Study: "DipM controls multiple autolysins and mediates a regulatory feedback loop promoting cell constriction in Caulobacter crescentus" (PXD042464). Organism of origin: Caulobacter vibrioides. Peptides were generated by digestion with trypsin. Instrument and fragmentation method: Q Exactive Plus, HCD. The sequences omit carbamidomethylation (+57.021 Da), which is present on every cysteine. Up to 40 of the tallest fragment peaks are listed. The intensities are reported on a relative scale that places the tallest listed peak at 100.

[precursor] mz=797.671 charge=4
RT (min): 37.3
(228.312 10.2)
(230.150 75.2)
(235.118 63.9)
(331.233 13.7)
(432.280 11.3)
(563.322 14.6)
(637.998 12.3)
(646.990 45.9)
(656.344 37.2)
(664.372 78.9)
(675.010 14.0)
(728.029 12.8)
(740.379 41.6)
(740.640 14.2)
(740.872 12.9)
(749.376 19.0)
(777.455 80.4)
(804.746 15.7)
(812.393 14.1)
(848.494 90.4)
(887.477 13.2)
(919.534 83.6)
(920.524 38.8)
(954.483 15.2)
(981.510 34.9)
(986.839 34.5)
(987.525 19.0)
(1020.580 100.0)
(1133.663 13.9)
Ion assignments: 331.23 -> y_3 +LAK, 432.28 -> y_4 +T, 563.32 -> y_5 +M, 664.37 -> y_6 +T, 777.46 -> y_7 +I, 848.49 -> y_8 +A, 919.53 -> y_9 +A, 1020.58 -> y_10 +T, 1133.66 -> y_11 +L, 986.84 -> y_28³⁺, 230.15 -> b_2 +TK, 235.12 -> internal PH
Proposed sequence: TKPHCNIGTIGHVDHGKTTLTAAITMTLAK
Est. probability: 0.90
Other possibilities: none found
Molecular formula: C137H231N41O42S2
Explained intensity: 64%
Source protein: Elongation factor Tu (tufA, Q99QM0)
Protein's organism: Caulobacter vibrioides
Order not fixed by the main ion series: T1-K2, P3-T19, L28-K30